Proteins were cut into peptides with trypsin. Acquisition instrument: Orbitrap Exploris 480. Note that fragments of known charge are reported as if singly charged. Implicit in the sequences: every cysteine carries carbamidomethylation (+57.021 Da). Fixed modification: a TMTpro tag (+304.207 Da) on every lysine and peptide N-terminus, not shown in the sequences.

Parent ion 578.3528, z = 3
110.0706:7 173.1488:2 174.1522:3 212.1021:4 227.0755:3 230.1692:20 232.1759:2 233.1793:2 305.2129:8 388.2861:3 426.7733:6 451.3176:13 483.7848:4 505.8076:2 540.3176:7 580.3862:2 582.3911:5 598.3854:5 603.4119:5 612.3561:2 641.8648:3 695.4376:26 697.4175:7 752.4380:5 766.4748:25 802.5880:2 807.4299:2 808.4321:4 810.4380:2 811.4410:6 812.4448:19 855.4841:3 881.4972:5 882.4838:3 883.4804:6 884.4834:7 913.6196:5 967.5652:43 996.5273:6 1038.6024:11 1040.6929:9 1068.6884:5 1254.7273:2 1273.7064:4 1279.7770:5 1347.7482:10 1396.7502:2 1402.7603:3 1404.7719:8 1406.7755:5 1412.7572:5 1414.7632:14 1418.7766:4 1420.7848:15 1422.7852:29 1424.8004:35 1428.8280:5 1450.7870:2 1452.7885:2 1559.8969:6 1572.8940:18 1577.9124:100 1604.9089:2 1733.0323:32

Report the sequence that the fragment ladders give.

The neutral mass of the precursor (m/z 578.3528, 3+) is 1732.037 Da.

y ions: C-terminus first, starting mass water plus a proton (19.018):
y1 451.3176: +432.2998 = K(+304.21)
y2 598.3854: +147.0678 = F
y3 695.4376: +97.0522 = P
y4 766.4748: +71.0372 = A
y5 881.4972: +115.0224 = D
y6 996.5273: +115.0301 = D
From the last y ion to the whole peptide (MH+): 736.52 = K(+304.21) with the terminal +304.21

b series, reading in from the N-terminus, initial value a proton (1.007):
b(n) 967.5652: +966.5579 = a gap that this step does not resolve
b(n) 1038.6024: +71.0372 = A
From the final b ion to the whole peptide (MH+ minus water): 676.43 = a gap that this step does not resolve

Sequence matched: KDDAPFK (theoretical mass 1732.034 Da).

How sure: high, 99%
Annotated peaks:
451.3176 y_1
598.3854 y_2
695.4376 y_3
766.4748 y_4
881.4972 y_5
996.5273 y_6
426.7733 b_2++
967.5652 b_3
1038.6024 b_4
641.8648 b_6++
1733.0323 precursor
305.2129 whole tag